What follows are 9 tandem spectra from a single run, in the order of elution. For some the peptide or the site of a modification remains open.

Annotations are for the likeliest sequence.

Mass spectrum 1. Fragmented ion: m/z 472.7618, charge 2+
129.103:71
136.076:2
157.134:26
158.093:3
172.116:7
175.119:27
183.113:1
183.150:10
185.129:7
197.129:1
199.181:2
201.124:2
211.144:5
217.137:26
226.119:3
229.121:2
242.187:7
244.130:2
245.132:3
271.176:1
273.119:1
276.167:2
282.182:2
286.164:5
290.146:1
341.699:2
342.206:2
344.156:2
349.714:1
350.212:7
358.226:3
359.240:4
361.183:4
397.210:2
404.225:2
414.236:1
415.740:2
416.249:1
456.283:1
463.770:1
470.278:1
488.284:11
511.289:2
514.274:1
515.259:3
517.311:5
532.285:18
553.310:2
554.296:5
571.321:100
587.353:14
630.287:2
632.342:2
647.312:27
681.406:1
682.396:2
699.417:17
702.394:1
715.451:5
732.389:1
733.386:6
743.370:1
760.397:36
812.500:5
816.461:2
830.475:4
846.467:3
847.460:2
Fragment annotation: 760.397 y6, 175.119 y1, 647.312 y5, 157.134 a2, 532.285 y4, 185.129 b2, 158.093 y1-NH3, 515.259 y4-NH3, 404.225 y3, 630.287 y5-NH3, 342.206 internal-IID, 276.167 y2, 514.274 y4-H2O, 743.370 y6-NH3
Likeliest peptide: AIIDQQTR
Posterior probability: 98%

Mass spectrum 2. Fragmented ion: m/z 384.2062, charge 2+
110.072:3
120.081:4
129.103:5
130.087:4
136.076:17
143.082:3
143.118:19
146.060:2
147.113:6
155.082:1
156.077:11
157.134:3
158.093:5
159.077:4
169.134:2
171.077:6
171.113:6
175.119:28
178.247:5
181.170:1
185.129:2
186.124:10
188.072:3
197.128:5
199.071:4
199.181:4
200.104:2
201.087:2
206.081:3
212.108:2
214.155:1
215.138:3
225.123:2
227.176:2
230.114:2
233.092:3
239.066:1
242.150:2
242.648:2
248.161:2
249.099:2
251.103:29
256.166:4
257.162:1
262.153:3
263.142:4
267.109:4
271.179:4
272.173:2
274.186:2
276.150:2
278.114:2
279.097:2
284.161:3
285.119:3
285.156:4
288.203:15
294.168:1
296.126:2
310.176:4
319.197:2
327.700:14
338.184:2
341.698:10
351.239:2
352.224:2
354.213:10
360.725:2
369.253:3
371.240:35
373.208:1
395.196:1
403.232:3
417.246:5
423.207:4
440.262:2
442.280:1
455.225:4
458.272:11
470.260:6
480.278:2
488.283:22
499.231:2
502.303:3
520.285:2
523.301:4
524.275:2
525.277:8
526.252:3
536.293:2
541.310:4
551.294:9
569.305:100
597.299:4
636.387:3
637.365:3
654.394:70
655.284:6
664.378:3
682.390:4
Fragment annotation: no ion series assigned
Likeliest peptide: no peptide assigned

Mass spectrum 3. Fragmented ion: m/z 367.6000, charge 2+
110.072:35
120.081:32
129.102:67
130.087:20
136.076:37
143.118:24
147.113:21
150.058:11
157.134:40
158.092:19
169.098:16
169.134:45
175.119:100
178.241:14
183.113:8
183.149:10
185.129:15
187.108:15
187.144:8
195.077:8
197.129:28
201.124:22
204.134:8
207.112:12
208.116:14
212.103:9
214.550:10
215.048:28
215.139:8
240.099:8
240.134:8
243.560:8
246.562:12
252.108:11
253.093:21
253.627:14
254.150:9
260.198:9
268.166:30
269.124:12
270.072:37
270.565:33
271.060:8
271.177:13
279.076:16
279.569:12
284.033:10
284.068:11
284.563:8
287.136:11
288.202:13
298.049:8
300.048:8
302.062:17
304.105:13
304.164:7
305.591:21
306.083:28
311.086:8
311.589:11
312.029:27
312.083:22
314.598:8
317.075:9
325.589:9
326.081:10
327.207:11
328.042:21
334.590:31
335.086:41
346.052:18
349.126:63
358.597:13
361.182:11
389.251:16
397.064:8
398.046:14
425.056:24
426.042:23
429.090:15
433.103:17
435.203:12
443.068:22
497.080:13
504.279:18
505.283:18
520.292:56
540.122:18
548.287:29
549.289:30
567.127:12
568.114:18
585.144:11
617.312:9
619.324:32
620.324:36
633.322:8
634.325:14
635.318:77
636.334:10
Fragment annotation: no ion series assigned
Likeliest peptide: unknown

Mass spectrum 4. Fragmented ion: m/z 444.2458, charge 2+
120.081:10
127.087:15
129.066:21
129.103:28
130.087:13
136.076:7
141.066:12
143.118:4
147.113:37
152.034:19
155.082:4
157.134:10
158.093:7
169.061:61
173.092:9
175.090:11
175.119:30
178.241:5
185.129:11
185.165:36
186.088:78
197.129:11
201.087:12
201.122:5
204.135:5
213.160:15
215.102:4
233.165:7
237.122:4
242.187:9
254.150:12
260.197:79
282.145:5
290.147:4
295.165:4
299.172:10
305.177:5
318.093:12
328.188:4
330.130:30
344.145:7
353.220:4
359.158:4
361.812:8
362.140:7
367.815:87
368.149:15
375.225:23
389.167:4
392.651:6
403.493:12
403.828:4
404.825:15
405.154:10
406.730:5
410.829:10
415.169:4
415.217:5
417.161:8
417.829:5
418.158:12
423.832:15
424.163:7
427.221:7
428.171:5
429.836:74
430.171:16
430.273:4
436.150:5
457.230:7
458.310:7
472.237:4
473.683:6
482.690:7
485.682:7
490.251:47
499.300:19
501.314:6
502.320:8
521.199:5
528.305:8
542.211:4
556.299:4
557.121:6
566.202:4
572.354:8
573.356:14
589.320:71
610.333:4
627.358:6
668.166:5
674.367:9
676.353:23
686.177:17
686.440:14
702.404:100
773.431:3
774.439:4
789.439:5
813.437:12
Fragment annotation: 702.404 y6, 260.197 y2, 186.088 b2, 589.320 y5, 169.061 b2-NH3, 490.251 y4, 147.113 y1, 330.130 internal-VDD, 129.103 y1-H2O, 375.225 y3, 130.087 y1-NH3, 813.437 y7-NH3, 299.172 b3, 242.187 y2-H2O, 158.093 a2, 344.145 internal-DDL, 406.730 y7-H2O²⁺, 282.145 b3-NH3, 295.165 y5²⁺, 328.188 internal-LVD, 472.237 y4-H2O
Likeliest peptide: GQLVDDLK
Posterior probability: 95%

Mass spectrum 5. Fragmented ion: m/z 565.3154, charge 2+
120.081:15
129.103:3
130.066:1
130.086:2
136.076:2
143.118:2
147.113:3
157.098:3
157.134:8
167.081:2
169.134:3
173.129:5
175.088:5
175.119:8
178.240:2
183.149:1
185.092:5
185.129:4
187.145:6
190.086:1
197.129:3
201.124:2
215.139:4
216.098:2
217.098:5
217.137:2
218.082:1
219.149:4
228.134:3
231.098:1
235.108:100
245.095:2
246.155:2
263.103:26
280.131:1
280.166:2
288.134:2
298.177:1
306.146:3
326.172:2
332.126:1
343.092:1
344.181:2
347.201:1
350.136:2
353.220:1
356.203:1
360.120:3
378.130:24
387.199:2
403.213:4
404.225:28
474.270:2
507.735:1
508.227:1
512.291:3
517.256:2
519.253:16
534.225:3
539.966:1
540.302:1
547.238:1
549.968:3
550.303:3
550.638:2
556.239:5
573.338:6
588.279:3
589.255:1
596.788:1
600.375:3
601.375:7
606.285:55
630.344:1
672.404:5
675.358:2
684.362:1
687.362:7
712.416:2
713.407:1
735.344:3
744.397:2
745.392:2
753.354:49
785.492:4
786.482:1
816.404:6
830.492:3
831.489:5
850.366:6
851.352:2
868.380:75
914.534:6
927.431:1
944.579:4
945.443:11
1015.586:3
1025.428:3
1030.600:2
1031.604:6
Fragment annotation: 175.119 y1, 1015.586 y9, 228.134 b2, 246.155 y2, 684.362 b6, 347.201 y3
Likeliest peptide: NIIDEVVTAR
Posterior probability: 40%
Further peaks fit a co-eluting peptide: ITELVVEVAR/2 at m/z 564.83, with 215.139 b2, 344.181 b3, 474.270 y4, 573.338 y5, 672.404 y6, 785.492 y7, 914.534 y8

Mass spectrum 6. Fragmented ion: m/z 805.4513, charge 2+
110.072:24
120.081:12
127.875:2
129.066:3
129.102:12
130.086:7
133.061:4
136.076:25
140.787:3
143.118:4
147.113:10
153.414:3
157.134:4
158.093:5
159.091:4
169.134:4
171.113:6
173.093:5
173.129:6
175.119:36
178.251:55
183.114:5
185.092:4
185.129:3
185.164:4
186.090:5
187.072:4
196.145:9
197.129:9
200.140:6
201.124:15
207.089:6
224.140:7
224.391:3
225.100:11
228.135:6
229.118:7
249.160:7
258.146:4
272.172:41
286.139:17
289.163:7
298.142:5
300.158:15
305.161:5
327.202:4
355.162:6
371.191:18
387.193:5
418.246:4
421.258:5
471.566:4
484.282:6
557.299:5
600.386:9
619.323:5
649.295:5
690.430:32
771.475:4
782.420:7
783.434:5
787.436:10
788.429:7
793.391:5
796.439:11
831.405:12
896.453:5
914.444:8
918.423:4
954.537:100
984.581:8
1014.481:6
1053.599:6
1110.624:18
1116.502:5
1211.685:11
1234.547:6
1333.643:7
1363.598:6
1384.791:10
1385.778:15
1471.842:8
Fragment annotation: 954.537 y10, 175.119 y1, 371.191 internal-AADI, 1110.624 y12, 286.139 b3, 300.158 internal-ADL, 1211.685 y13, 796.439 parent-H2O²⁺, 600.386 y6, 171.113 b2, 355.162 internal-PAAD, 1053.599 y11, 557.299 b6, 158.093 y1-NH3, 143.118 a2, 258.146 a3
Likeliest peptide: VADLTGVPAADIVAAAR
Posterior probability: 90%

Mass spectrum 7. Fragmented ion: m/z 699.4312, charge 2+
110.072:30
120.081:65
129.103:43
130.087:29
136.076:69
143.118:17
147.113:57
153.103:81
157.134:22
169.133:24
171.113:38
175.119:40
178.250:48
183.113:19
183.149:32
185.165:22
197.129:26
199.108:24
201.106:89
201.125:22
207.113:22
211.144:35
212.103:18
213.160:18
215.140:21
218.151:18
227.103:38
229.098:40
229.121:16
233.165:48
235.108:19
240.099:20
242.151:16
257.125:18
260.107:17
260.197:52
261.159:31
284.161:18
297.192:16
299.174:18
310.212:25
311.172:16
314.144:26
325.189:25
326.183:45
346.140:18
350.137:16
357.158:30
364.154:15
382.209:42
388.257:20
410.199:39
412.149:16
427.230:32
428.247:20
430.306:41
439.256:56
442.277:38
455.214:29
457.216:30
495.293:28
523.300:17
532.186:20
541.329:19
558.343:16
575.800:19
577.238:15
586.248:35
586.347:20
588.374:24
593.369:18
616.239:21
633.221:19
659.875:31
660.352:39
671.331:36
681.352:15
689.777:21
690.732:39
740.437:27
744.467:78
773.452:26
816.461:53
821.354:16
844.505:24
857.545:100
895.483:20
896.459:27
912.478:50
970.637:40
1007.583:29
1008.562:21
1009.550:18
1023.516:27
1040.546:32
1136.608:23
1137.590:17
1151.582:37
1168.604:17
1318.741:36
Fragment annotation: no ion series assigned
Likeliest peptide: not identified
Several fragments fit a peptide of similar m/z: LGANAILGVSLAVAK/2 at m/z 698.93, with 147.113 y1, 171.113 b2, 218.151 y2, 242.151 b3, 388.257 y4, 427.230 b5, 588.374 y6, 744.467 y8, 857.545 y9

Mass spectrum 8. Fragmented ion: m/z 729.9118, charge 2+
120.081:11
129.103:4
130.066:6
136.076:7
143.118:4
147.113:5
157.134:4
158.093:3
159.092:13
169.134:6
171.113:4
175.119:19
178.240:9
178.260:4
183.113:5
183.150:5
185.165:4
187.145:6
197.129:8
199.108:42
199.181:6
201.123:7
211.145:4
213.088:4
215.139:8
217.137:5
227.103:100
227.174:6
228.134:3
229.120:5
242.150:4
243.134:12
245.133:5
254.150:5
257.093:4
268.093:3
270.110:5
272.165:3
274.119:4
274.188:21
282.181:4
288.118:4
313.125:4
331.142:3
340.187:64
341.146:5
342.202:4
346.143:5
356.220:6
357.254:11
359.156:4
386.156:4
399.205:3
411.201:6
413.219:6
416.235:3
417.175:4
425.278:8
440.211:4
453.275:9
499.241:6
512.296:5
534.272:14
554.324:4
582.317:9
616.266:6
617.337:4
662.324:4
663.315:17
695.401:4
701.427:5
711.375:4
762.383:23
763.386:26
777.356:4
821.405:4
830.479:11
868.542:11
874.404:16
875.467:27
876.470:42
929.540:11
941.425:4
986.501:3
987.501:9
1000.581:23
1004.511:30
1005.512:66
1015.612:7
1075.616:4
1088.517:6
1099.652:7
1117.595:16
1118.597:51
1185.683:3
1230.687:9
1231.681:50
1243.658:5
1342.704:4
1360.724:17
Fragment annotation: no ion series assigned
Likeliest peptide: not identified
Several fragments fit a peptide of similar m/z: ESAAVAVESGLIVGR/2 at m/z 729.40, with 175.119 y1, 288.118 b3, 359.156 b4, 701.427 y7, 830.479 y8, 929.540 y9, 1000.581 y10, 1099.652 y11

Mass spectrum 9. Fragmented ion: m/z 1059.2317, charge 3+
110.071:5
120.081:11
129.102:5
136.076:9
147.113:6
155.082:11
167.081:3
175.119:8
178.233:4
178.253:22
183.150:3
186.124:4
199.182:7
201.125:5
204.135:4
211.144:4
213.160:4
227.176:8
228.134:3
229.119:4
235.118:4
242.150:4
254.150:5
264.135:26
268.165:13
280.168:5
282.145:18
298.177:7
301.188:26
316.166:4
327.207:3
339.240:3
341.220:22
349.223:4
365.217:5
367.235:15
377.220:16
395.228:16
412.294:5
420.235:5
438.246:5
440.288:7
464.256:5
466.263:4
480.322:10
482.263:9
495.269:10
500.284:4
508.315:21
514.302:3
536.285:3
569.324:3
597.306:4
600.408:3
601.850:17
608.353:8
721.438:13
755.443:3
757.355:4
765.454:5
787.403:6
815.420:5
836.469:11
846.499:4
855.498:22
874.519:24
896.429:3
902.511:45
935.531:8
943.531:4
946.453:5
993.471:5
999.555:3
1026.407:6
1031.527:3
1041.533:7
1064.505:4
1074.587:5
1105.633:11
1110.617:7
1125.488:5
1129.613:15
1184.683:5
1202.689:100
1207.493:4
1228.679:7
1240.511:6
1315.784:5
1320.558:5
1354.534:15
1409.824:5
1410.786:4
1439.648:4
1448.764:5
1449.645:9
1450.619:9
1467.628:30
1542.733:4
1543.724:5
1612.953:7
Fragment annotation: 341.220 b3, 1129.613 y10, 120.081 immonium F, 136.076 immonium Y, 227.176 b2, 1228.679 y11, 440.288 b4, 199.182 a2, 147.113 y1, 1448.764 y13, 129.102 y1-H2O, 412.294 a4, 755.443 b7, 600.408 y5
Likeliest peptide: ILNVPFAIADATSLTEAGYVGEDVENILLK
Posterior probability: 90%

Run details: Sample source (organism): Moorella thermoacetica ATCC 39073. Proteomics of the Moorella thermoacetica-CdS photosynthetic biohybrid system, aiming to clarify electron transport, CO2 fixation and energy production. Experimental condition: strain: ATCC 39073. Protease for the digest: trypsin. Instrument used: Orbitrap Fusion Lumos. Fragmentation used: HCD.